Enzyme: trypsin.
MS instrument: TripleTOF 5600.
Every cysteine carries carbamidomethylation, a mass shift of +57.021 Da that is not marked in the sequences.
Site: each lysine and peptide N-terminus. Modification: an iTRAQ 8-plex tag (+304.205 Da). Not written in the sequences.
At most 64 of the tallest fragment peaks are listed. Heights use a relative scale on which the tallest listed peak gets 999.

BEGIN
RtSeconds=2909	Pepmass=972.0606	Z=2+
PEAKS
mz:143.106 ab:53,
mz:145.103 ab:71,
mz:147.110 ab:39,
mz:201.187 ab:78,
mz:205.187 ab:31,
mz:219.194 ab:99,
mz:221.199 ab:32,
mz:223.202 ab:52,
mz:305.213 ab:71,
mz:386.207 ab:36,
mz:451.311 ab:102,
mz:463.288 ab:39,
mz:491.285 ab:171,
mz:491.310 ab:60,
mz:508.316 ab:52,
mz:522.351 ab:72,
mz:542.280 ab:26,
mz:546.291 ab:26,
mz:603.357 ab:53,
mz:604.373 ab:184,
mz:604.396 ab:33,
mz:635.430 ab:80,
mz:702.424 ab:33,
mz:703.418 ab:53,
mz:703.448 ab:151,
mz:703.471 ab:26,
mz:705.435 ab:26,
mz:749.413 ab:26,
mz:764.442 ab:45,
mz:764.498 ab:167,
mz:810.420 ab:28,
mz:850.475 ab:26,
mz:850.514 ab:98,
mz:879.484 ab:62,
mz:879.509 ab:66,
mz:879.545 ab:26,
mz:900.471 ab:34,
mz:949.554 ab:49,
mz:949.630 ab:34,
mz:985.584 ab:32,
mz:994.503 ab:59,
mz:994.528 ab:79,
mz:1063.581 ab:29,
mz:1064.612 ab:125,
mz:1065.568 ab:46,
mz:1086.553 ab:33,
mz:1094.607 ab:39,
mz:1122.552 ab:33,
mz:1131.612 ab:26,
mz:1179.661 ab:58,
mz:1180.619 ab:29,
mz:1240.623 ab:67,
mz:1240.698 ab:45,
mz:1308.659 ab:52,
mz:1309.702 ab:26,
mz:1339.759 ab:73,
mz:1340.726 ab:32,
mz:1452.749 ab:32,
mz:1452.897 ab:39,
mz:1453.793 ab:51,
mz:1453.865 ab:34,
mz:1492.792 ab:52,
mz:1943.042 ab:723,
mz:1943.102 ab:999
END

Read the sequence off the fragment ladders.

The neutral mass is 1942.107 Da for the 2+ precursor at m/z 972.0606.

y series, read from the C-terminus, starting from water plus a proton (19.018):
y1 451.311: +432.293 = K(+304.21)
y2 522.351: +71.040 = A
y3 635.430: +113.079 = L/I
y5 879.509: +244.079 = tentatively D + E, or M(+15.99) + P, order unknown
y6 994.528: +115.019 = D
Intact peptide (MH+) less the final y ion: 948.59 = an unassigned stretch

b ions in order from the N-terminus, measured from a proton (1.007):
b1 491.285: +490.278 = W with the terminal +304.21
b2 604.373: +113.088 = L/I
b3 703.448: +99.075 = V
b4 850.514: +147.066 = F
b6 1064.612: +214.098 = tentatively D + V, order unknown
b ion 1492.792: +428.180 = an unassigned stretch
The gap from the last b ion to the whole peptide (MH+, less water) is 432.31, which corresponds to K(+304.21)

Between the cleavages of b 850.514 and y 994.528, by the precursor mass: 99.08 = V

So far the sequence reads WLVFVD<gap 244.079>LAK, with masses in place of the unread parts. Leu and Ile weigh the same, so both are written L.

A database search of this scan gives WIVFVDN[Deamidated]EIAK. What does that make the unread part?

- N[Deamidated]E: calculated 244.070, observed 244.079
Total: 1942.103 Da calculated, 1942.107 Da from the precursor.

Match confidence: 0.90
Interpreted peaks:
451.311 y1
522.351 y2
635.430 y3
879.509 y5
994.528 y6
1339.759 y9
491.285 b1
604.373 b2
703.448 b3
850.514 b4
1064.612 b6
1308.659 b8
1492.792 b10
463.288 a1
1943.102 prec
305.213 tag ion